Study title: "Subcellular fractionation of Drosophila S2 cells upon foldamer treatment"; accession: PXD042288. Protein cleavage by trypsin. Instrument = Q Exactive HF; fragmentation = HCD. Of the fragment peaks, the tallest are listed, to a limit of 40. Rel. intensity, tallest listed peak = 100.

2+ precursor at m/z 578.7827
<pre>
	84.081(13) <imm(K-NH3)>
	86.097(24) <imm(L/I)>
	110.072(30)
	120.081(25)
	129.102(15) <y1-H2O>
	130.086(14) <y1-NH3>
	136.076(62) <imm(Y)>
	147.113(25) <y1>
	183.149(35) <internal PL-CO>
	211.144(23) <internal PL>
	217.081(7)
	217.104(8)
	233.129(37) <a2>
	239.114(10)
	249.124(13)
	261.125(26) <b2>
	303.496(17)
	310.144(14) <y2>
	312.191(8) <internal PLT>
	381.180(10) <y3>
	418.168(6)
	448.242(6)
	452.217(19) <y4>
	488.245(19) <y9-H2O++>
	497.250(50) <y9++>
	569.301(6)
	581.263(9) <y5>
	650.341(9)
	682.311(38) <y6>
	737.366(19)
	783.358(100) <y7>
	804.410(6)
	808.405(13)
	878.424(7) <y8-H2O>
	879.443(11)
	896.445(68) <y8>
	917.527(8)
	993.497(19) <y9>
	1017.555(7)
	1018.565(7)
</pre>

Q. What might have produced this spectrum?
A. YPLTTEAAM[Dioxidation]K, 90%

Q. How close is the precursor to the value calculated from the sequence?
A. The m/z calculates to 578.7814, so the error is +2.3 ppm.

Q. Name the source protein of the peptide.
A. IP17216p (RpL23a, A1A6X4), residues 192 to 201.

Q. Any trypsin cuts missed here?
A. The peptide contains none.

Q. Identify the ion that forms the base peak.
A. The ion y7 gives the peak at m/z 783.358; it corresponds to the last 7 residues (TTEAAMK), charge 1+.